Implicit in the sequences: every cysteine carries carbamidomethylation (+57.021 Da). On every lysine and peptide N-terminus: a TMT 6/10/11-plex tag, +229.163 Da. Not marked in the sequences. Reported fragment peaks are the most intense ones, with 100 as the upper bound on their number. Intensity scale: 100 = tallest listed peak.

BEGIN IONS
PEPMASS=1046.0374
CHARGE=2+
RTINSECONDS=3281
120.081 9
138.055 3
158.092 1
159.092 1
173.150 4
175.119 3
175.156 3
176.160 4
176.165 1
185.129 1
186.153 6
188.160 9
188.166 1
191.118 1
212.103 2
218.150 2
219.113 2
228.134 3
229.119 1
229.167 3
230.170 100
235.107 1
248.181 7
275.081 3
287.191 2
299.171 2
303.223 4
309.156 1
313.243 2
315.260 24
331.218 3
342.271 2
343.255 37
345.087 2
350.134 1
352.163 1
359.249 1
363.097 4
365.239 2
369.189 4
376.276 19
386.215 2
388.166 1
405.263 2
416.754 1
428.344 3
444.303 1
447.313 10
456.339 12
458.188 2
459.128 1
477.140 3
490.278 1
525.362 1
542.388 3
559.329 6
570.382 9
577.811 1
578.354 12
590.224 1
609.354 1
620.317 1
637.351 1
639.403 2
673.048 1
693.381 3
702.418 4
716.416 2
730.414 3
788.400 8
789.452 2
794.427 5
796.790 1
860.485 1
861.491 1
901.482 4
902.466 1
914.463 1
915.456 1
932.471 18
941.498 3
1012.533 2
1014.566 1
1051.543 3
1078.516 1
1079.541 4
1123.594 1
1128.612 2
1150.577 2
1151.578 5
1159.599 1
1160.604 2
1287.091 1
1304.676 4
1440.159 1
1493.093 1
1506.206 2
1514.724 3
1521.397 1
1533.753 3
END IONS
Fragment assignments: 376.28 y1 | 447.31 y2 | 578.35 y3 | 693.38 y4 | 794.43 y5 | 941.50 y6 | 1012.53 y7 | 1159.60 y8 | 343.26 b1 | 456.34 b2 | 570.38 b3 | 730.41 b4 | 932.47 b6 | 1079.54 b7 | 1150.58 b8 | 359.25 y1-NH3 | 914.46 b6-H2O | 315.26 a1 | 428.34 a2 | 542.39 a3 | 702.42 a4 | 1051.54 a7 | 345.09 int CSD-H2O | 350.13 int SDF | 363.10 int CSD | 388.17 int LNC | 477.14 int NCSD | 120.08 imm F | 230.17 intact tag | 1160.60 y8 M+1
Possible peptides:
#1 LLNCSDFAFTDMAK, almost certain, 99%
PTMs: only the fixed ones
Chemical formula: C87[13C]8H149N19[15N]2O27S2
Calculated mass: 2090.0582 Da
Mass error: +1.0 ppm
Share of listed intensity explained: 65%
Bonds covered: 12 of 13
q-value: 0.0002
Residues the ladder does not order: S5-D6

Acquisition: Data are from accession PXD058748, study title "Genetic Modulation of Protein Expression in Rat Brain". The sample comes from Rattus norvegicus. The sample: material: whole brain. The protease used was trypsin. Mass spectrometer Orbitrap Fusion, fragmentation HCD.